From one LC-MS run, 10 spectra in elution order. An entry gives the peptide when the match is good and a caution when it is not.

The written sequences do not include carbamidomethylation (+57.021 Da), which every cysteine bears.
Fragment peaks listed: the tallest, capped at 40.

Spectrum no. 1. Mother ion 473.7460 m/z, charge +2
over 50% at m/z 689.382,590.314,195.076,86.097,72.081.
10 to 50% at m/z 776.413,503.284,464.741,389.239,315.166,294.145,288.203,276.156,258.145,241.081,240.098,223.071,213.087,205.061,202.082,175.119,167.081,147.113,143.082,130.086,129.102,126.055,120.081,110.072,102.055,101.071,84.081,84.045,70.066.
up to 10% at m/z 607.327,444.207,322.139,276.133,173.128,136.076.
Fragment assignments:
* 147.113 = y1+ +K
* 276.156 = y2+ +E
* 503.284 = y4+ +LN
* 590.314 = y5+ +S
* 689.382 = y6+ +V
* 444.207 = b4+
* 129.102 = y1-H2O+
* 130.086 = y1-NH3+
* 258.145 = y2-H2O+
* 240.098 = b2-H2O+
* 241.081 = b2-NH3+
* 101.071 = a1+
* 464.741 = precursor-H2O++
* 315.166 = int(SLN)
* 72.081 = immonium V
* 84.045 = immonium E-H2O
* 84.081 = immonium K-NH3
* 86.097 = immonium L/I
* 102.055 = immonium E
Peptide: QEVSLNEK, weak, 55% or AKDELNEK, very weak, 10% or QVESLNEK, very weak, 10% or none of these, very weak, 25%
Precursor neutral mass: 945.477 Da

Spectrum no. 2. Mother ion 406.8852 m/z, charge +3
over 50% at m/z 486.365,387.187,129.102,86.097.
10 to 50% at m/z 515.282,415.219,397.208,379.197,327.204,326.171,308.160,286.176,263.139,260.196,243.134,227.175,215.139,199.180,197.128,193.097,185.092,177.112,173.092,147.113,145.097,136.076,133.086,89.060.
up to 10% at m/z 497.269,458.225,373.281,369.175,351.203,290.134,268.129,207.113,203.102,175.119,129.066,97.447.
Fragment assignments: no assignments
Peptide: no peptide assigned
Precursor neutral mass: 1217.634 Da

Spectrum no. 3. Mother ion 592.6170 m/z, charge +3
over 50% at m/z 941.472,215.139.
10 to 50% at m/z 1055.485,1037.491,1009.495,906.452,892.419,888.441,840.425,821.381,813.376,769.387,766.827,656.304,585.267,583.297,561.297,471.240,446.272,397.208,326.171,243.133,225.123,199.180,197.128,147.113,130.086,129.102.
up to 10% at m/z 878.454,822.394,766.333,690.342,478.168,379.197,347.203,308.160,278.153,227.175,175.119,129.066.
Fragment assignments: no assignments
Peptide: unknown
Precursor neutral mass: 1774.829 Da

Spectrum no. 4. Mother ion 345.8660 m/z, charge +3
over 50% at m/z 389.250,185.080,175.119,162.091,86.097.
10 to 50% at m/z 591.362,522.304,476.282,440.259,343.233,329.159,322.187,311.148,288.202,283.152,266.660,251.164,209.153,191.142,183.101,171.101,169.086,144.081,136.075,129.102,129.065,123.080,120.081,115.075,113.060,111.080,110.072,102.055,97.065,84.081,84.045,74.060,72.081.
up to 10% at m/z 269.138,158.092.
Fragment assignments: no assignments
Peptide: not identified
Precursor neutral mass: 1034.576 Da

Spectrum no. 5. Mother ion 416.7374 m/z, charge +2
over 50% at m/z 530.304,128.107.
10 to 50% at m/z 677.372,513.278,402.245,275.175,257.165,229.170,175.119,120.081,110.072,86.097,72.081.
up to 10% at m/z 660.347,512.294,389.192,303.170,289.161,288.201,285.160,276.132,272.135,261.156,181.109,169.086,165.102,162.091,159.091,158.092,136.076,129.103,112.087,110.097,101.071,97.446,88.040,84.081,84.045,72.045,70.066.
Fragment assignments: no assignments
Peptide: not identified
Precursor neutral mass: 831.460 Da

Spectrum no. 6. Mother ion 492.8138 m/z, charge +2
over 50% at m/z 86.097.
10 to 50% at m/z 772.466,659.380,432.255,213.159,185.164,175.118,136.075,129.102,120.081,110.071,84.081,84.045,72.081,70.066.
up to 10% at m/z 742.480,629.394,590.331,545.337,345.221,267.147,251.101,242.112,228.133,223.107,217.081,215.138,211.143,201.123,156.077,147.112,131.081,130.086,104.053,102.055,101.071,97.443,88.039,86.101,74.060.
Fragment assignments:
* 175.118 = y1+ +R
* 345.221 = y3+ +GL
* 432.255 = y4+ +S
* 545.337 = y5+ +I
* 659.380 = y6+ +N
* 772.466 = y7+ +I
* 213.159 = b2+ +LV
* 185.164 = a2+
* 201.123 = int(IS)
* 228.133 = int(IN)
* 72.081 = immonium V
* 86.097 = immonium L/I
Peptide: LVINISGLR, strong, 85% or VLINISGLR, very weak, 10%
The fragments do not clearly separate these candidates.
Modified residues: none
Calculated mass: 983.6128 Da
Mass error: +0.3 ppm
Backbone bonds with an ion: 6 of 8
Species: Mus musculus
Precursor neutral mass: 983.613 Da

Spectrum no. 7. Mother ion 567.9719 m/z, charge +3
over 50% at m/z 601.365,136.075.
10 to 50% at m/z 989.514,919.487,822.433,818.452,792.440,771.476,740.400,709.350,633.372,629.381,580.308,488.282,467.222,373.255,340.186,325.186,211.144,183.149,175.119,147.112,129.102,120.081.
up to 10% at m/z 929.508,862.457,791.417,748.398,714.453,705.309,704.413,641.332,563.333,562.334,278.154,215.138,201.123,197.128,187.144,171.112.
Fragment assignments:
* 175.119 = y1+ +R
* 629.381 = y5+
* 792.440 = y6+ +Y
* 929.508 = y7+ +H
* 136.075 = immonium Y
Peptide: DKDTLSIHYLMLPR, moderate, 65% or none of these, very weak, 35%
Precursor neutral mass: 1700.894 Da
Looks chimeric with: FEACNYPLELYER [z=3] - y3+ 467.222, y4+ 580.308, y5+ 709.350, y6+ 822.433, y7+ 919.487

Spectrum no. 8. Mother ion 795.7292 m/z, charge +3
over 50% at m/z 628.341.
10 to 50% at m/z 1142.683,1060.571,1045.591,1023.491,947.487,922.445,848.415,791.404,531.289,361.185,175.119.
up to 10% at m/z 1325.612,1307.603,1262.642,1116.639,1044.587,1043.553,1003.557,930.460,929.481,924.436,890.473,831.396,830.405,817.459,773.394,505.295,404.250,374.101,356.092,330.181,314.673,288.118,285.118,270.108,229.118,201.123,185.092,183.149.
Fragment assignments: no assignments
Peptide: unidentified
Precursor neutral mass: 2384.166 Da

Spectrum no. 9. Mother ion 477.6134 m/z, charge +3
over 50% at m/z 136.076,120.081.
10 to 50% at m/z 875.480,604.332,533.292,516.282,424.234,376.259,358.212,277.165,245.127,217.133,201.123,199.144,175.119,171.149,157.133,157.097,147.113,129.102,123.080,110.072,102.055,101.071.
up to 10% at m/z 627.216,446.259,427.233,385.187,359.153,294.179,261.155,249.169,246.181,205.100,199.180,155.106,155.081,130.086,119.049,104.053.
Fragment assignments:
* 147.113 = y1+ +K
* 246.181 = y2+ +V
* 446.259 = y4+ +AE
* 533.292 = y5+ +S
* 604.332 = y6+ +A
* 875.480 = y9+ +SAI
* 199.144 = b2+ +VV
* 129.102 = y1-H2O+
* 130.086 = y1-NH3+
* 171.149 = a2+
* 358.212 = int(PFI)
* 359.153 = int(ASAE)
* 516.282 = int(PFISA)
* 102.055 = immonium E
* 120.081 = immonium F
Peptide: VVPFISAIASAEVK, very strong, 98%
Modified residues: none
Calculated mass: 1429.8181 Da
Mass error: +0.2 ppm
Backbone bonds with an ion: 7 of 13
Species: Mus musculus
Precursor neutral mass: 1429.818 Da

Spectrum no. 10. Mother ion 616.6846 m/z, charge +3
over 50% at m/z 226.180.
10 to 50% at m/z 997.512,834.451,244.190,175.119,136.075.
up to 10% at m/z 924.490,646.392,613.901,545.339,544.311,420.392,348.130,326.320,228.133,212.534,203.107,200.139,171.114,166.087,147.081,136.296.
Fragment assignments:
* 175.119 = y1+ +R
* 545.339 = y5+
* 646.392 = y6+ +T
* 834.451 = y8+ +GM
* 997.512 = y9+ +Y
* 171.114 = b2+ +VA
* 136.075 = immonium Y
Peptide: VANILINLYGMTAVLSR, strong, 90%
Modified residues: none
Calculated mass: 1847.0339 Da
Mass error: -1.0 ppm
Backbone bonds with an ion: 6 of 16
Species: Mus musculus
Precursor neutral mass: 1847.032 Da

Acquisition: The analysed material came from Mus musculus. Recorded for this sample: material: whole brain lysate immunoprecipitate; treatment: anti-Gαo IP, GTPγS; dose: 100 µM nucleotide; extract: gel plug in-gel tryptic digest. Protease used: trypsin. Spectra from Q Exactive Plus, fragmentation method HCD.